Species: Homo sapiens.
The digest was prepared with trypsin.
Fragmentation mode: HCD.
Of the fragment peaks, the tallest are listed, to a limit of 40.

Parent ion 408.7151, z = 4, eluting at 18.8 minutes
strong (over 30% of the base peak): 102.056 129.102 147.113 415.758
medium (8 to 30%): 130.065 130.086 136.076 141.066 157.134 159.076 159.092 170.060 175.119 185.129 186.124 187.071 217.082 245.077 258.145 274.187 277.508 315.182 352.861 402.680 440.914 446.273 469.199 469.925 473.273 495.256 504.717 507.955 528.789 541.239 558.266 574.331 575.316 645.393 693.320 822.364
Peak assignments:
m/z 147.113: y1 +K
m/z 645.393: y5
m/z 415.758: y7^2 +GK
m/z 277.508: y7^3
m/z 473.273: y8^2 +D
m/z 315.182: b2 +KW
m/z 558.266: b4 +QD
m/z 129.102: y1-H2O
m/z 130.086: y1-NH3
m/z 258.145: y2-H2O
m/z 528.789: y9-H2O^2
m/z 541.239: b4-NH3
m/z 102.056: imm. E
m/z 159.092: imm. W
Candidates, best first: {"KWQDEDGKKQLEK": "firm, 99%"}
Mods: none
Theoretical neutral mass: 1630.8315 Da
Error: -0.1 ppm
Explained intensity: 47%
Bonds covered: 6 of 12
Protein match: Large ribosomal subunit protein uL3 (RPL3, P39023)
Residues: 136-148
Measured neutral mass: 1630.831 Da